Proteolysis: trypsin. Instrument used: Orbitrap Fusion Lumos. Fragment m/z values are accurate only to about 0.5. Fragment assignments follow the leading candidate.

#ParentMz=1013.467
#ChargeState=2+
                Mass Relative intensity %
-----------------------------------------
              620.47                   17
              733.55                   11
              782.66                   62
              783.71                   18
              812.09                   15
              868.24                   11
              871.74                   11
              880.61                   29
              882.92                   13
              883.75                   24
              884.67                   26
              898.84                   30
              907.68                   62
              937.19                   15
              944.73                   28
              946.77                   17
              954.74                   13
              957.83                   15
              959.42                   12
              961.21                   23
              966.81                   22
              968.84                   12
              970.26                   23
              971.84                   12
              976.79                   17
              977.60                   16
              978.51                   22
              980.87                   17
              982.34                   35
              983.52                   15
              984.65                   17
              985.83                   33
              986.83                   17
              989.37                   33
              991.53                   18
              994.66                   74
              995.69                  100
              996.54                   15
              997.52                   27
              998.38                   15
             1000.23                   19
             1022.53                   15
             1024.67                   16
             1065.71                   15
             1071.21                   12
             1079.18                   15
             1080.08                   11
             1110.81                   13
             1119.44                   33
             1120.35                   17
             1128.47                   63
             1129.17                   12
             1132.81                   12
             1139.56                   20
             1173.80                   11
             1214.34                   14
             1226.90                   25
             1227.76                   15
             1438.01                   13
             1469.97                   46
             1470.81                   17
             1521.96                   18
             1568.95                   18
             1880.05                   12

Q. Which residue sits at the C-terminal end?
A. Lysine, written K.

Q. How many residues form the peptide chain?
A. The peptide has 19 residues.

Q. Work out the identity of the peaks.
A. [(620.47, "y5"), (733.55, "y6"), (880.61, "y7"), (1024.67, "y9"), (1139.56, "y10"), (1226.90, "y11"), (1469.97, "y13"), (1568.95, "y14"), (907.68, "y17++"), (1521.96, "b15"), (1880.05, "b18"), (782.66, "b8-H2O"), (984.65, "b10-H2O"), (1227.76, "y11 iso1"), (1470.81, "y13 iso1")]

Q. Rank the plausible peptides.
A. IVSGTVDQSDGSFLDDDQK
Conf.: secure

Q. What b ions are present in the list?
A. b15 and b18.

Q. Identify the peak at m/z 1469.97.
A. The signal at m/z 1469.97 is annotated y13: the last 13 residues (DQSDGSFLDDDQK), charge 1+.

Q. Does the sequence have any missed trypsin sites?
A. Zero.